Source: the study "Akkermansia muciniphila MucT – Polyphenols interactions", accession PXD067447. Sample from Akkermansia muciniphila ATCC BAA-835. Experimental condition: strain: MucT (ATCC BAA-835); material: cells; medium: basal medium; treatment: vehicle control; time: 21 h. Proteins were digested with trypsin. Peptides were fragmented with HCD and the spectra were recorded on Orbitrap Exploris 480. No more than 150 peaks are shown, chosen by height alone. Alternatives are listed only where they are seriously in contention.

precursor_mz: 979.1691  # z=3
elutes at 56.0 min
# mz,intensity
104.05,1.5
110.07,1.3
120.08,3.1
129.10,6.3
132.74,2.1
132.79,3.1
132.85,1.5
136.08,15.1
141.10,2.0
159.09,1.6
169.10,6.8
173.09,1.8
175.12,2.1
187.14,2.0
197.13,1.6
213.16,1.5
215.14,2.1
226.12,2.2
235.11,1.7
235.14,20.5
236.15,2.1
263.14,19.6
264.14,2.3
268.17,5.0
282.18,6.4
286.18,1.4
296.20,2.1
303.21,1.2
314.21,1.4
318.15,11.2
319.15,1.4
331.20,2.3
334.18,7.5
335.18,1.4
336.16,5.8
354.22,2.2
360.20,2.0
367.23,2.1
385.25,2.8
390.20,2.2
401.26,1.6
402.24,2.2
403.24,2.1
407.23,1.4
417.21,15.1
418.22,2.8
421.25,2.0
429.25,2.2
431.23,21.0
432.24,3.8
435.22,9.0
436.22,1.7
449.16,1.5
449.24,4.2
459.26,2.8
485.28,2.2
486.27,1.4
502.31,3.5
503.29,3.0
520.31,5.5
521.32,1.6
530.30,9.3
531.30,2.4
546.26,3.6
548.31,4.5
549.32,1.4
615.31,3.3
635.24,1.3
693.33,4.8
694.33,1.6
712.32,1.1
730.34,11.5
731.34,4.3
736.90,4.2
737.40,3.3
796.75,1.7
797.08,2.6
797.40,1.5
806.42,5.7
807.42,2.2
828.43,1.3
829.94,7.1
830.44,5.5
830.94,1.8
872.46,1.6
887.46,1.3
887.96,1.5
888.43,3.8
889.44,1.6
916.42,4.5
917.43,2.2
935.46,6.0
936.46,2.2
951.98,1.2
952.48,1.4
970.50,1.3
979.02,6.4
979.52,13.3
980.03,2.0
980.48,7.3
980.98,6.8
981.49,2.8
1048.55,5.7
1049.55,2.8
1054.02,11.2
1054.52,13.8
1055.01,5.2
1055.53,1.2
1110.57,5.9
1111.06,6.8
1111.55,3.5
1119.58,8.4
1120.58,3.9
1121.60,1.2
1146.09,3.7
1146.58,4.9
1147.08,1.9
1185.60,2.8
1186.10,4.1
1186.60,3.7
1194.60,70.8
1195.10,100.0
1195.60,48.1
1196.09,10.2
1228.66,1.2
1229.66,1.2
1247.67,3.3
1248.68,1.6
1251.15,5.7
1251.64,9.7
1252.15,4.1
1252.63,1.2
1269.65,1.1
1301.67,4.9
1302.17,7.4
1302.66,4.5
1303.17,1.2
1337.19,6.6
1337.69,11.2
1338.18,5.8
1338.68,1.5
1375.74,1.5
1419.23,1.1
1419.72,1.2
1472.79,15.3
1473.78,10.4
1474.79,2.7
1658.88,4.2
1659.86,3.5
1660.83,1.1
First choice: VYATLPAIFGEDWPQKALELFDAGGAR
Estimated confidence: 99%
Molecular formula: C137H203N33O39
Monoisotopic mass: 2934.4916 Da
Precursor error: -2.1 ppm
Taxon: Akkermansia muciniphila
Measured neutral mass: 2934.485 Da
Stretches of unproven order: V1-Y2, F9-G10, G24-A26
Fragment matches: 175.12 y(1)+ +R, 360.20 y(4)+ +GGA, 431.23 y(5)+ +A, 546.26 y(6)+ +D, 693.33 y(7)+ +F, 806.42 y(8)+ +L, 935.46 y(9)+ +E, 1048.55 y(10)+ +L, 1119.58 y(11)+ +A, 1247.67 y(12)+ +K, 1375.74 y(13)+ +Q, 1472.79 y(14)+ +P, 736.90 y(14)++, 1658.88 y(15)+ +W, 829.94 y(15)++, 887.46 y(16)++ +D, 951.98 y(17)++ +E, 1054.02 y(19)++ +FG, 1110.57 y(20)++ +I, 1146.09 y(21)++ +A, 1194.60 y(22)++ +P, 1251.15 y(23)++ +L, 1301.67 y(24)++ +T, 1337.19 y(25)++ +A, 263.14 b(2)+ +VY, 334.18 b(3)+ +A, 435.22 b(4)+ +T, 548.31 b(5)+ +L, 1229.66 y(12)-H2O+, 1185.60 y(22)-H2O++, 417.21 b(4)-H2O+, 530.30 b(5)-H2O+, 235.14 a(2)+, 407.23 a(4)+, 520.31 a(5)+, 141.10 int. PA-CO, 169.10 int. PA, 173.09 int. AT, 187.14 int. TL-CO, 197.13 int. TL-H2O, 215.14 int. TL, 226.12 int. PQ, 235.11 int. YA, 268.17 int. ATL-H2O, 282.18 int. LPA, 286.18 int. ATL, 318.15 int. YAT-H2O, 336.16 int. YAT, 354.22 int. PQK, 390.20 int. ELF, 429.25 int. PAIF, 449.16 int. FGED, 449.24 int. YATL, 486.27 int. PAIFG, 503.29 int. LELF, 615.31 int. PAIFGE, 120.08 imm(F), 136.08 imm(Y), 159.09 imm(W), 236.15 a(2)+ M+1, 264.14 b(2)+ M+1, 319.15 int. YAT-H2O M+1, 335.18 b(3)+ M+1, 418.22 b(4)-H2O+ M+1, 432.24 y(5)+ M+1, 521.32 a(5)+ M+1, 531.30 b(5)-H2O+ M+1, 694.33 y(7)+ M+1, 737.40 y(14)++ M+1, 807.42 y(8)+ M+1, 830.44 y(15)++ M+1, 830.94 y(15)++ M+2, 887.96 y(16)++ M+1, 936.46 y(9)+ M+1, 952.48 y(17)++ M+1, 1049.55 y(10)+ M+1, 1054.52 y(19)++ M+1, 1120.58 y(11)+ M+1, 1146.58 y(21)++ M+1, 1147.08 y(21)++ M+2, 1186.10 y(22)-H2O++ M+1, 1186.60 y(22)-H2O++ M+2, 1195.10 y(22)++ M+1, 1195.60 y(22)++ M+2, 1248.68 y(12)+ M+1, 1251.64 y(23)++ M+1, 1252.15 y(23)++ M+2, 1302.17 y(24)++ M+1, 1302.66 y(24)++ M+2, 1303.17 y(24)++ M+3, 1337.69 y(25)++ M+1, 1338.18 y(25)++ M+2, 1338.68 y(25)++ M+3, 1473.78 y(14)+ M+1, 1474.79 y(14)+ M+2